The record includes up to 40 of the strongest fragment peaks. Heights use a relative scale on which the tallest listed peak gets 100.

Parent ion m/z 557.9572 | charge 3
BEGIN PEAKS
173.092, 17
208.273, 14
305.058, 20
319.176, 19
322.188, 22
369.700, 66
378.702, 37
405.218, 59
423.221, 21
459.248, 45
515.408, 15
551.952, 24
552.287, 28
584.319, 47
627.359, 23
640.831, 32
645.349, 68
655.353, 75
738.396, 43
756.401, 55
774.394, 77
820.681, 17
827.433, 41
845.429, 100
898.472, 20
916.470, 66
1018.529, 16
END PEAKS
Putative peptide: [Carbamidomethyl]-RPATTATAAESVHFR
Est. probability: 0.65
Interpreted peaks:
BEGIN PEAKS
173.092, 17 (AT internal)
208.273, 14 (?)
305.058, 20 (?)
319.176, 19 (b6-H2O++)
322.188, 22 (y2+)
369.700, 66 (b7-H2O++)
378.702, 37 (b7++)
405.218, 59 (b8-H2O++)
423.221, 21 (y7++)
459.248, 45 (y3+)
515.408, 15 (?)
551.952, 24 (prec-H2O+++)
552.287, 28 (prec-NH3+++)
584.319, 47 (b5+)
627.359, 23 (a6+)
640.831, 32 (?)
645.349, 68 (y5+)
655.353, 75 (b6+)
738.396, 43 (b7-H2O+)
756.401, 55 (b7+)
774.394, 77 (y6+)
820.681, 17 (?)
827.433, 41 (b8+)
845.429, 100 (y7+)
898.472, 20 (b9+)
916.470, 66 (y8+)
1018.529, 16 (?)
END PEAKS

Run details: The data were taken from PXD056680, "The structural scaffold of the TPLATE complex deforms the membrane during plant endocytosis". Biological source: Arabidopsis thaliana. The digesting enzyme was trypsin.